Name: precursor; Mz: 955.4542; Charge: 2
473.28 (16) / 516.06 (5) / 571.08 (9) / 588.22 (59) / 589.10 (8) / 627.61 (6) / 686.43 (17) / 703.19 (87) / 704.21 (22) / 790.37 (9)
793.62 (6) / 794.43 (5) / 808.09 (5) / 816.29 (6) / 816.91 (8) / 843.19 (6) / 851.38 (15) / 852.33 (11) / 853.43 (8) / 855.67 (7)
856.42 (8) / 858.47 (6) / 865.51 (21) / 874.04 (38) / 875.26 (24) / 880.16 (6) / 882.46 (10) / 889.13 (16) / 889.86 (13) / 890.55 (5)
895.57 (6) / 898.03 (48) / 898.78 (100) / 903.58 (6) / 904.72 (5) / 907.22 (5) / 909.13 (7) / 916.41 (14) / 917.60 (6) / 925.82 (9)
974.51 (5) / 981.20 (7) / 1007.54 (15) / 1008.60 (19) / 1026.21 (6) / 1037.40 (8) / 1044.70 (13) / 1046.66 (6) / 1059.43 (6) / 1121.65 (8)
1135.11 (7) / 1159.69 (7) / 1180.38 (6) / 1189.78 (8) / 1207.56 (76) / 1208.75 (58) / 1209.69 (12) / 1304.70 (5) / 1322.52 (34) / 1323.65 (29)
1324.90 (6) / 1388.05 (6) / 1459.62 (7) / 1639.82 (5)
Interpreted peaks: 794.43 (y8) | 851.38 (y9) | 1007.54 (y11) | 1207.56 (y13) | 1322.52 (y14) | 898.03 (y18²⁺) | 473.28 (b4) | 588.22 (b5) | 703.19 (b6) | 790.37 (b7) | 1059.43 (b10) | 1304.70 (y14-H2O) | 889.13 (y18-H2O²⁺) | 571.08 (b5-NH3) | 589.10 (b5+i) | 704.21 (b6+i) | 1208.75 (y13+i) | 1323.65 (y14+i)
Likeliest peptide: DRSNDDSIGVGSIAAGGRY [99%]
Monoisotopic mass: 1908.8926 Da
Precursor error: +0.7 ppm
Explained intensity: 50%
From protein: Histidine--tRNA ligase, mitochondrial (hts1, O43011)
Position in protein: 395-413
Taxon: Schizosaccharomyces pombe
Measured neutral mass: 1908.894 Da

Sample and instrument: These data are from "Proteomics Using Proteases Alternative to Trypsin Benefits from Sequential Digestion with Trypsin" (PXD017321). The sample was obtained from Schizosaccharomyces pombe OY26. Sample conditions: strain: oy26; material: whole cell lysate; extract: in-gel digest with AspN. The digest was prepared with Asp-N. Measured on LTQ Orbitrap Elite (CID). Fragments were measured at unit resolution, so match them within 0.5 m/z.